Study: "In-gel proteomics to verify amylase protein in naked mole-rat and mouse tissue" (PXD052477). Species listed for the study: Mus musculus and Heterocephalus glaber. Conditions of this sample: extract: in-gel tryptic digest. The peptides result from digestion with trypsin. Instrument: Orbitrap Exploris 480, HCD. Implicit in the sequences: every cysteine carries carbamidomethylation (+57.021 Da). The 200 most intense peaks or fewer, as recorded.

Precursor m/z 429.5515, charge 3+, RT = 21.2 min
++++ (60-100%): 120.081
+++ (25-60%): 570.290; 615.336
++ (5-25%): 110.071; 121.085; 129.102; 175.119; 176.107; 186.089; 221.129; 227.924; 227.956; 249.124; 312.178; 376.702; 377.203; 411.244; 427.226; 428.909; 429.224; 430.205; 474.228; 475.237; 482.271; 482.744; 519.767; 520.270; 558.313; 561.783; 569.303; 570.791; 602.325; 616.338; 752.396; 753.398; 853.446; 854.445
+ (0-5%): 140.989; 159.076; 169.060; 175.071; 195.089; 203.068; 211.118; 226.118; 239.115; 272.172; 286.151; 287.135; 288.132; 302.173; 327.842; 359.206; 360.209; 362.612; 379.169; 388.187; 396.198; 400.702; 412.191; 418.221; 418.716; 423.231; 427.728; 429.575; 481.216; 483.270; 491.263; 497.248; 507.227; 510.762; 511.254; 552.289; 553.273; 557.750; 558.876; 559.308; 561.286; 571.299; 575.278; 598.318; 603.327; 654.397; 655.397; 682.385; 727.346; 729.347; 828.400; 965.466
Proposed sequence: FTGQTHGFVHR
Est. probability: 99%
Modified residues: none; Precursor mass error: +0.8 ppm; Share of listed intensity explained: 66%; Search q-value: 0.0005; Protein's organism: Heterocephalus glaber; Precursor neutral mass: 1285.633 Da; Cleavage: one end was not made by the enzyme; Residues the ladder does not order: G3-Q4
Explained peaks: 120.081 is immonium F, 615.336 is y5, 570.290 is y10++, 752.396 is y6, 376.702 is y6++, 221.129 is a2, 519.767 is y9++, 175.119 is y1, 853.446 is y7, 110.071 is immonium H, 616.338 is y5 isotope, 570.791 is y10++ isotope, 427.226 is y7++, 520.270 is y9++ isotope, 482.744 is y8-NH3++, 186.089 is int(GQ), 753.398 is y6 isotope, 558.313 is y4, 312.178 is y2, 121.085 is immonium F isotope, 854.445 is y7 isotope, 377.203 is y6++ isotope, 411.244 is y3, 249.124 is b2, 510.762 is y9-H2O++, 511.254 is y9-NH3++, 427.728 is y7++ isotope, 239.115 is int(TH), 561.286 is y10-H2O++, 287.135 is int(TGQ), 211.118 is int(TH-CO), 195.089 is int(HG), 159.076 is int(TG), 418.716 is y7-NH3++, 418.221 is y7-H2O++, 288.132 is b3-H2O